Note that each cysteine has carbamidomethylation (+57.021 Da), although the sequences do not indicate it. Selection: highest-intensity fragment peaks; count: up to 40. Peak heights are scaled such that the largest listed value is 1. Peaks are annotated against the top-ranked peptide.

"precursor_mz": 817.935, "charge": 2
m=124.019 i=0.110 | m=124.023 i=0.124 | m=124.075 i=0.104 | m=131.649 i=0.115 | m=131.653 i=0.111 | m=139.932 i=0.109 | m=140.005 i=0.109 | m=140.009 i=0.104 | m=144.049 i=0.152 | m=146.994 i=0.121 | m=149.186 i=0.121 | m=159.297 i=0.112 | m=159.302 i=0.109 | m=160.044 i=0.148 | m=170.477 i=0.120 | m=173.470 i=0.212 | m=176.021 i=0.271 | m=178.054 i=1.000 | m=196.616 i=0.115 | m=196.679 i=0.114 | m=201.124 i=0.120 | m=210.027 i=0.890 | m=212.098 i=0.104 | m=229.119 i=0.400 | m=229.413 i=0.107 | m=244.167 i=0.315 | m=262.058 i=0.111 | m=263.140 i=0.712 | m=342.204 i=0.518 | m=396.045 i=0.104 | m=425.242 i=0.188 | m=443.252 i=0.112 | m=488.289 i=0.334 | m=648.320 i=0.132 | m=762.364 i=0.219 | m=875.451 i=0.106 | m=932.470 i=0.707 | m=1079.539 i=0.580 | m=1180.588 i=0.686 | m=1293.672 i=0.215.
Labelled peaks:
244.167  y2+
488.289  y4+
648.320  y5+
762.364  y6+
875.451  y7+
932.470  y8+
1079.539  y9+
1180.588  y10+
1293.672  y11+
229.119  b2+
342.204  b3+
201.124  a2+
443.252  internal DILT
Candidates:
#1 IDILTFGINCPFPK, 0.99
Calculated mass: 1633.8538 Da; Share of listed intensity explained: 44%; Protein: Putative bacteriochlorophyllide d C-12(1)-methyltransferase (KsCSTR_20980, Q1Q2X1); Species: Kuenenia stuttgartiensis; Precursor neutral mass: 1633.855 Da; Residues whose order the peaks leave open: I1-D2, P11-F12, P13-K14

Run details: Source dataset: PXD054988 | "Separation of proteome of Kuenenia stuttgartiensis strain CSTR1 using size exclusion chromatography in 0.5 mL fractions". The sample is from Candidatus Kuenenia stuttgartensis. Sample details: run type: fraction series; strain: CSTR1; material: cell extract; extract: size exclusion fraction F18 (0.5 mL); fraction: F18. enzyme=trypsin. These are HCD spectra acquired on Orbitrap Fusion.